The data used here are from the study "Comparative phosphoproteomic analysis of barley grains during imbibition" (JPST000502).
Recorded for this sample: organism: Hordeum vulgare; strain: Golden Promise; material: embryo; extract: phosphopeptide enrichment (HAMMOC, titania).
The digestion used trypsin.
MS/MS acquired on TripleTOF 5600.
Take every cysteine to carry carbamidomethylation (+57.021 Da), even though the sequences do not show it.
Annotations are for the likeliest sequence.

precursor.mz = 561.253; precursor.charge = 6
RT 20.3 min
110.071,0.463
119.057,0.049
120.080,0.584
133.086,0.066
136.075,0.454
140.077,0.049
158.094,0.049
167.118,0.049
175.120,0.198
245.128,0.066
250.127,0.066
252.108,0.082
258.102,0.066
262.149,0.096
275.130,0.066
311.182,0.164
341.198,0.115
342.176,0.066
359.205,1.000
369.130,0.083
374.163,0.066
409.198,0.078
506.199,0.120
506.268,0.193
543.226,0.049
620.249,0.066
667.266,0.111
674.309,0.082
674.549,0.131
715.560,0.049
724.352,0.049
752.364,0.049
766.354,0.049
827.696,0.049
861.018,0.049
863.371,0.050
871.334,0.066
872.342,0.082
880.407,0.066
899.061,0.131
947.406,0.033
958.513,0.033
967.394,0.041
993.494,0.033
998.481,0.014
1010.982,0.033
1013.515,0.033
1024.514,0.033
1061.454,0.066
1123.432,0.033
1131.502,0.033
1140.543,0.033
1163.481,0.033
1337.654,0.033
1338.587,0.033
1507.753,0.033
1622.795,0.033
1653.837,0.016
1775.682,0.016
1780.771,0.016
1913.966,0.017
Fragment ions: 175.120 is y1 +R; 262.149 is y2 +S; 359.205 is y3 +P; 506.268 is y4 +F; 1140.543 is y9; 369.130 is b3 +CAH; 506.199 is b4 +H; 871.334 is b7 +NNH; 1123.432 is b9 +HD; 827.696 is b20(3+); 158.094 is y1-NH3; 245.128 is y2-NH3; 341.198 is y3-H2O; 342.176 is y3-NH3; 766.354 is y6-NH3; 993.494 is y8-H2O; 967.394 is b16-H2O(2+); 1338.587 is b22-H2O(2+); 409.198 is internal HRD; 110.071 is immonium H; 120.080 is immonium F; 136.075 is immonium Y
Candidate: CAHHNNHHDGLM(+15.99)NFIHRDEEVNYFPSR (0.90)
Matched intensity: 64% | Observed mass: 3361.474 Da | Residues whose order the peaks leave open: C1-H3, N5-H7, H8-D9, G10-D18, V21-Y23